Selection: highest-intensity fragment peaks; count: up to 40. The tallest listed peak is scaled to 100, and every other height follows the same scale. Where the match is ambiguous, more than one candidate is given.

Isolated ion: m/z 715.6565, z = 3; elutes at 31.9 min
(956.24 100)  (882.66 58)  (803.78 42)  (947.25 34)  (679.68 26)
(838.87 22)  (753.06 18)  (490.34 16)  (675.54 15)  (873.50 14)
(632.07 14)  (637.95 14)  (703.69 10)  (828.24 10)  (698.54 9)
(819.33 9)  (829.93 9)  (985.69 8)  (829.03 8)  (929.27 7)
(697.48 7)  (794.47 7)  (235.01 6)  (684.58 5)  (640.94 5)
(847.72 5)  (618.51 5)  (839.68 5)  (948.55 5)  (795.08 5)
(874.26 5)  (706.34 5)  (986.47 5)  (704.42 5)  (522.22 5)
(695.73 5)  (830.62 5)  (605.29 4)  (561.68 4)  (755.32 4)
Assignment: AYFSATSAHTC[+57.0215]TGDGGAMALR
Estimated confidence: 99%
Mods: carbamidomethylation on C11; Calculated mass: 2143.9415 Da; Precursor mass error: +2.9 ppm; Explained intensity: 74%; Bonds covered: 11 of 20; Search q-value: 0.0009; Neutral mass: 2143.948 Da; Order not fixed by the main ion series: A1-Y2, S7-H9, T10-C11, T12-D14, G16-A17, M18-A19, L20-R21
Fragment ions: b2 = 235.01, y4 = 490.34, b5-18 = 522.22, y12^2 = 605.29, y6 = 618.51, y19^3 = 637.95, y7 = 675.54, y15^2 = 753.06, b15-18^2 = 755.32, y16-18^2 = 794.47, y16^2 = 803.78, b17-18^2 = 819.33, b17^2 = 828.24, y17-18^2 = 829.93, y17^2 = 838.87, y18-18^2 = 873.50, y18^2 = 882.66, b19^2 = 929.27, y19-18^2 or y19-17^2 = 947.25, y10 = 948.55, y19^2 = 956.24

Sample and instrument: The study examines how salt (NaCl) concentration in the growth medium affects squalene metabolism in the thraustochytrid Thraustochytrium sp. ATCC 26185. Cells grown at 0 and 5 g/L NaCl were harvested at the point of highest specific squalene productivity and compared by fractionated proteomics. Proteolysis was carried out with trypsin. Fragmentation: CID. Fragments were measured at unit resolution, so match them within 0.5 m/z.